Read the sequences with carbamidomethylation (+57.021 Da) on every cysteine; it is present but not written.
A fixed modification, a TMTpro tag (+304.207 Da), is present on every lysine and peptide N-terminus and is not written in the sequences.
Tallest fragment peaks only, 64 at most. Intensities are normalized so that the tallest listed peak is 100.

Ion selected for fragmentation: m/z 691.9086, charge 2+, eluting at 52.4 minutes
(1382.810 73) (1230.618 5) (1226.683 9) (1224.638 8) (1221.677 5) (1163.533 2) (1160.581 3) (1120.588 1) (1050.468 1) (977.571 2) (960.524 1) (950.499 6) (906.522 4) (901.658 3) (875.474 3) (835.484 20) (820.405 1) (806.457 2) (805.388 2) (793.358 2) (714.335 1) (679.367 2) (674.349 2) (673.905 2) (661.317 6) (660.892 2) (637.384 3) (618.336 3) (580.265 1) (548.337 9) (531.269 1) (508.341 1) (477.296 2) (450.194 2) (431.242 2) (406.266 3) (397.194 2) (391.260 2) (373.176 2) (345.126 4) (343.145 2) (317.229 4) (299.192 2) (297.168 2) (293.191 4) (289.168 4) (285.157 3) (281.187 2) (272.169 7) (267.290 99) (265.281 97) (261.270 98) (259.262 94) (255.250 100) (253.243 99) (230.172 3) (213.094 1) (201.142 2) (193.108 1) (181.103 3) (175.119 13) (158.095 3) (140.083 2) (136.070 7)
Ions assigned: y2 = 508.341, y3 = 637.384, y5 = 835.484, y6 = 906.522, b1 = 406.266, b2 = 477.296, b3 = 548.337, b6 = 875.474, y7-17 = 960.524, prec = 1382.810
Candidate: TAAPTEGK (prob. 90%)
Mods: only the fixed ones | Elemental formula: C48[13C]14H105N11[15N]4O19 | Monoisotopic mass: 1381.8062 Da | Precursor mass error: -2.6 ppm | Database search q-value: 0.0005 | Neutral mass: 1381.803 Da | Stretches of unproven order: P4-T5, G7-K8

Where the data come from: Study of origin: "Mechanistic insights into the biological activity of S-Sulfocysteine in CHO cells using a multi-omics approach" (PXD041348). Species of origin: Cricetulus griseus. Experimental condition: run type: fraction series; strain: CHO-K1 GS; material: cells; extract: tryptic peptides, high pH reversed-phase fraction; fraction: fraction 2. The proteins had been digested by trypsin. The instrument in this experiment was timsTOF Pro.